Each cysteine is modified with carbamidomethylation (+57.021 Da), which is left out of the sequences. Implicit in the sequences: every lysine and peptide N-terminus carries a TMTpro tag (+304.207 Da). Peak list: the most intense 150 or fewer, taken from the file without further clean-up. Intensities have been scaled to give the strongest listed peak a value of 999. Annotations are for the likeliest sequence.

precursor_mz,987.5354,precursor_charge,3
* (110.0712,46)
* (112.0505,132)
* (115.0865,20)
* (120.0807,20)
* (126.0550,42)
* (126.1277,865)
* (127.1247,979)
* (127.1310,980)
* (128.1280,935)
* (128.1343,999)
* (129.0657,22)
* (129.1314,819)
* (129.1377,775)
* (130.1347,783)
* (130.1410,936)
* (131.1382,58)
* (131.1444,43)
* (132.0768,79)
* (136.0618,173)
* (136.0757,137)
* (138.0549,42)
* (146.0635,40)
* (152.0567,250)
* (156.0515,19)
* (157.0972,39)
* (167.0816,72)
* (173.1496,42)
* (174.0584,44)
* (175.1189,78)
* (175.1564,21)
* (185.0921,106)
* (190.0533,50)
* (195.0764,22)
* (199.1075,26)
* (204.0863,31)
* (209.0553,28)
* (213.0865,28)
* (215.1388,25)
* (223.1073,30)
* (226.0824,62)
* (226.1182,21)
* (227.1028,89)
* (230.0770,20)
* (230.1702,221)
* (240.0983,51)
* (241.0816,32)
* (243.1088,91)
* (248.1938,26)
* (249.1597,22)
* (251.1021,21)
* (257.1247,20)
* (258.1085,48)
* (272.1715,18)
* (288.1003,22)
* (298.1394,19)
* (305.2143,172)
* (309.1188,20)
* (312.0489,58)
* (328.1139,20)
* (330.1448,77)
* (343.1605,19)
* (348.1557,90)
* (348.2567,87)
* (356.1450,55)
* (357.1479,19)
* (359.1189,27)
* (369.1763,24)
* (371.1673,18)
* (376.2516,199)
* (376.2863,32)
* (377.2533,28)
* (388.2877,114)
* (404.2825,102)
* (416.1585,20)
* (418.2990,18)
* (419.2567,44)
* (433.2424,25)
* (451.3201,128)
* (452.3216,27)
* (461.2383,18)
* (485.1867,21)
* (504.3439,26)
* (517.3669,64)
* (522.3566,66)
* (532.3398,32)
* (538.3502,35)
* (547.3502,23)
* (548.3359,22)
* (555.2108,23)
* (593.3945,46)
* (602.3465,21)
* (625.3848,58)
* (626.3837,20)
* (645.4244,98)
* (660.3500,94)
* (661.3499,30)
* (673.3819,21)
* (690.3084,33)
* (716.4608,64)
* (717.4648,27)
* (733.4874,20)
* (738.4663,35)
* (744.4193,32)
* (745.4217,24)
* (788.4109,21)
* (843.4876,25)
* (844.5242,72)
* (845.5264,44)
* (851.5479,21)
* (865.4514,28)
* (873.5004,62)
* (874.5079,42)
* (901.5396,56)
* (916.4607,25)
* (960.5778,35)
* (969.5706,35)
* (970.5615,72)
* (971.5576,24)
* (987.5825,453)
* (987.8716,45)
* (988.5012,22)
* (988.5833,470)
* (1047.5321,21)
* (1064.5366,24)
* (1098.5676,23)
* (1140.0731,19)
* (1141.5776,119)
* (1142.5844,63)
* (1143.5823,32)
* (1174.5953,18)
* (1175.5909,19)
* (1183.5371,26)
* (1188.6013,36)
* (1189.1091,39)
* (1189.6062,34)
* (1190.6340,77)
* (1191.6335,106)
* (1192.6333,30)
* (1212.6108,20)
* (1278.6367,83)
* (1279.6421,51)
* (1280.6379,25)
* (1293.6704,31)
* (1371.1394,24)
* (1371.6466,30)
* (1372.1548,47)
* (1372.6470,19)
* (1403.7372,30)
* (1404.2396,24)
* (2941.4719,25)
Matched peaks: 126.13 -> reporter, 127.12 -> reporter, 127.13 -> reporter, 128.13 -> reporter, 128.13 -> reporter, 129.13 -> reporter, 129.14 -> reporter, 130.13 -> reporter, 130.14 -> reporter, 131.14 -> reporter, 131.14 -> reporter, 305.21 -> whole tag, 348.26 -> a_1, 376.25 -> b_1, 377.25 -> b_1 M+1, 451.32 -> y_1, 452.32 -> y_1 M+1, 538.35 -> y_2, 602.35 -> b_3, 625.38 -> y_3, 626.38 -> y_3 M+1, 673.38 -> b_4, 738.47 -> y_4, 744.42 -> b_5, 745.42 -> b_5 M+1, 843.49 -> b_6, 851.55 -> y_5, 1174.60 -> b_9, 1175.59 -> b_9 M+1
Proposed sequence: APEAAVSEDGKSDDELLSSK
Est. probability: 90%
Lower-ranked matches: none
Modifications: only the fixed ones; Chemical formula: C108[13C]21H213N25[15N]6O46; Monoisotopic mass: 2959.5808 Da; Share of listed intensity explained: 58%; Cleavages seen: 11 of 19

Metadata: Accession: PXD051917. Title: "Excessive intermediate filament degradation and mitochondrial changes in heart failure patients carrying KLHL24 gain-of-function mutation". The sample material stems from Homo sapiens. Digestion protease: trypsin. Fragmentation by HCD; spectra measured on Orbitrap Exploris 480.